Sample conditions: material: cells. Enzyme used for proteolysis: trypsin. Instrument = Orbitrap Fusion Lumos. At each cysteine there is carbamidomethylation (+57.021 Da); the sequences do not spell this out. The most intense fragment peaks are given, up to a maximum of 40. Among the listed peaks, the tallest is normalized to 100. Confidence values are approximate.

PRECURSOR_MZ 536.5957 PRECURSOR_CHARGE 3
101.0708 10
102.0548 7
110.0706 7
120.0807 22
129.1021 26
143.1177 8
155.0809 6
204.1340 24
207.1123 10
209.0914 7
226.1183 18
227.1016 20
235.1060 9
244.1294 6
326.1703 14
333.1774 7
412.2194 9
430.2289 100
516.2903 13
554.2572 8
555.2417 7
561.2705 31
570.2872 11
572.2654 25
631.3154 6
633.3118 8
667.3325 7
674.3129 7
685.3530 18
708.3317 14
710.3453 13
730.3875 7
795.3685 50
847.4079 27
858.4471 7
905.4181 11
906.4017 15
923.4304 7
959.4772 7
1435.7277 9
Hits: {"DKPGSSLQSFMPEGK": "99%"}
Calculated mass: 1606.7661 Da; Error: -0.5 ppm; Cleavages seen: 9 of 14; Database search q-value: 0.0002; Residues the ladder does not order: D1-K2, P3-S6, G14-K15
Fragment annotation: 204.1340 y2; 333.1774 y3; 430.2289 y4; 561.2705 y5; 708.3317 y6; 795.3685 y7; 923.4304 y8; 244.1294 b2; 572.2654 b6; 685.3530 b7; 129.1021 y1-H2O; 412.2194 y4-H2O; 905.4181 y8-H2O; 906.4017 y8-NH3; 674.3129 y13-NH3++; 226.1183 b2-H2O; 227.1016 b2-NH3; 554.2572 b6-H2O; 555.2417 b6-NH3; 667.3325 b7-H2O; 155.0809 internal PG; 207.1123 internal SF-CO; 235.1060 internal SF; 570.2872 internal PGSSLQ; 101.0708 immonium Q; 102.0548 immonium E; 120.0807 immonium F